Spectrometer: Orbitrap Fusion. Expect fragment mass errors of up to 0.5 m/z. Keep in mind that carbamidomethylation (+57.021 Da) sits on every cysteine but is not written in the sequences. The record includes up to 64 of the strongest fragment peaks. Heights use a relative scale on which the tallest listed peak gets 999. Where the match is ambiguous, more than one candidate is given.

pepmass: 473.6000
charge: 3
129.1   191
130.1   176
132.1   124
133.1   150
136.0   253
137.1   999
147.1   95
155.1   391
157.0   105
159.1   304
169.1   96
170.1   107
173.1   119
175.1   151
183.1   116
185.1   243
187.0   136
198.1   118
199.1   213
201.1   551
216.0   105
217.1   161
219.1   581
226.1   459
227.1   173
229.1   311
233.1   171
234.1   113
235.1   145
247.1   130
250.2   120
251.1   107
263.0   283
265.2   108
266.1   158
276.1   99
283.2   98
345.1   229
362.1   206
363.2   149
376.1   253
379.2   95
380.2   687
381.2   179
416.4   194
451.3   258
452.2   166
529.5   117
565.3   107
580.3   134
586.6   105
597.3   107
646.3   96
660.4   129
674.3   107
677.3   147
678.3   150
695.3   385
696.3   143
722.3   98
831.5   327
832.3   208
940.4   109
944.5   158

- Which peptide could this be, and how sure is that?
  VFDLLK[Label:13C(6)15N(2)]DEAPQK[Label:13C(6)15N(2)] (99%)

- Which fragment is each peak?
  {"155.1": "y1", "283.2": "y2", "380.2": "y3", "451.3": "y4", "226.1": "y4^2", "580.3": "y5", "695.3": "y6", "831.5": "y7", "416.4": "y7^2", "944.5": "y8", "529.5": "y9^2", "660.4": "y11^2", "247.1": "b2", "362.1": "b3", "137.1": "y1-H2O", "265.2": "y2-H2O", "266.1": "y2-NH3", "678.3": "y6-NH3", "229.1": "b2-H2O", "219.1": "a2", "381.2": "y3 M+1", "696.3": "y6 M+1", "832.3": "y7 M+1"}

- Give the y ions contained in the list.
  y1, y2, y3, y4, y5, y6, y7, y8, y9 and y11.

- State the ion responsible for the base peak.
  Identity of m/z 137.1: y1-H2O - the last residue (K), charge 1+ after loss of water.

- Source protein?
  Probable bifunctional dTTP/UTP pyrophosphatase/methyltransferase protein (ASMTL, O95671), residues 309 to 320.

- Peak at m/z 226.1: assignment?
  m/z 226.1 is labelled y4^2, which refers to the last 4 residues (APQK), charge 2+.